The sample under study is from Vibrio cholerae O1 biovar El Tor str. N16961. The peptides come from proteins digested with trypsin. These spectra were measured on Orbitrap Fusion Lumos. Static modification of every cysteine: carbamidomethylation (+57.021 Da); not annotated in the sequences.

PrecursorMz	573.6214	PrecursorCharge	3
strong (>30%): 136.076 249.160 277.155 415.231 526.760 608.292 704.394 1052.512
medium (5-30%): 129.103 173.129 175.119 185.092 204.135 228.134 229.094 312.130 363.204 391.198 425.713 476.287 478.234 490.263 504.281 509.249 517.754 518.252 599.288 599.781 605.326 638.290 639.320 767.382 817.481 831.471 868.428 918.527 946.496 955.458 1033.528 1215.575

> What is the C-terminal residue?
K (lysine).

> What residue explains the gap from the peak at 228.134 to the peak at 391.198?
It works out to 163.064, which fits tyrosine (Y) (residue mass 163.063).

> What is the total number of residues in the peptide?
Peptide length = 16 residues.

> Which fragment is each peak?
204.135 = y2, 415.231 = y4, 639.320 = y6, 767.382 = y7, 868.428 = y8, 955.458 = y9, 478.234 = y9++, 1052.512 = y10, 526.760 = y10++, 1215.575 = y11, 608.292 = y11++, 228.134 = b3, 391.198 = b4, 504.281 = b5, 129.103 = y1-H2O, 425.713 = y8-H2O++, 517.754 = y10-H2O++, 518.252 = y10-NH3++, 599.288 = y11-H2O++, 599.781 = y11-NH3++, 363.204 = a4, 476.287 = a5, 185.092 = internal-PS, 249.160 = internal-IY-CO, 277.155 = internal-IY, 638.290 = internal-PSTQSH, 136.076 = Y immonium

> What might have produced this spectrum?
{"GGIYLYPSTQSHPNGK": "almost certain, 99%"}

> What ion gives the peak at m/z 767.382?
You are looking at y7 at m/z 767.382, which corresponds to the last 7 residues (QSHPNGK), charge 1+.

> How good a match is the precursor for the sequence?
The m/z calculates to 573.6214, so the error is 0.0 ppm.